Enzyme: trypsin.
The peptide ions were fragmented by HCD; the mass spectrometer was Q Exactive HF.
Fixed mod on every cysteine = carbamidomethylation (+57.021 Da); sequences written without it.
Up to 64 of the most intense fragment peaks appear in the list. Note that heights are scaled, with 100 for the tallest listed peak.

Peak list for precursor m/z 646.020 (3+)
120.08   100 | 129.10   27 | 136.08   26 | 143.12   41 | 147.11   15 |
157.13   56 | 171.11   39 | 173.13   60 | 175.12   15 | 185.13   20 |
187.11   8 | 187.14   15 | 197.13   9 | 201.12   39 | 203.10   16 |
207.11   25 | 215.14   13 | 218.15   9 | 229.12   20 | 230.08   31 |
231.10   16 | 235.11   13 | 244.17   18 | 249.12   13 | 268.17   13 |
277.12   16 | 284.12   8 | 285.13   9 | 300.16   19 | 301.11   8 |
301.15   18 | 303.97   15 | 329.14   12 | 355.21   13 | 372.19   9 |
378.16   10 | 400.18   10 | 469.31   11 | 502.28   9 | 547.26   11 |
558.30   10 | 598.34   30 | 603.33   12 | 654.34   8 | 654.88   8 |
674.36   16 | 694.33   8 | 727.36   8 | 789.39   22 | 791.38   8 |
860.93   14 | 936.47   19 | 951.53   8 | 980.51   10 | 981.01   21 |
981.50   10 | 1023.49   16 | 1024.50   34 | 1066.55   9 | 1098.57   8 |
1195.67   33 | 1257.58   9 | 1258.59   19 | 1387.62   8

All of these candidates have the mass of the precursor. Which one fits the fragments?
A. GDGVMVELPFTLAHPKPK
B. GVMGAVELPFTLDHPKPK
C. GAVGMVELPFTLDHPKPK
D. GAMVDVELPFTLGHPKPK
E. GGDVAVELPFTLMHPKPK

Candidate E, GGDVAVELPFTLMHPKPK. b and y ion matches: 5 for A, 3 for B, 3 for C, 3 for D and 9 for E.

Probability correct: 99%
Assignments: [(120.08, "imm F"), (129.10, "y1-H2O"), (147.11, "y1"), (230.08, "b3"), (244.17, "y2"), (300.16, "int AVE"), (301.15, "a4"), (329.14, "b4"), (372.19, "a5"), (400.18, "b5"), (469.31, "y4"), (598.34, "y10²⁺"), (654.88, "y11²⁺"), (727.36, "int PFTLMH"), (1195.67, "y10")]
Likely also present: VATEFESFSFDATFHAK, 3+, precursor 645.31. Ions: b2 171.11, y2 218.15, y3 355.21, y4 502.28, y5 603.33, y6 674.36, y7 789.39, y9 1023.49, y11 1257.58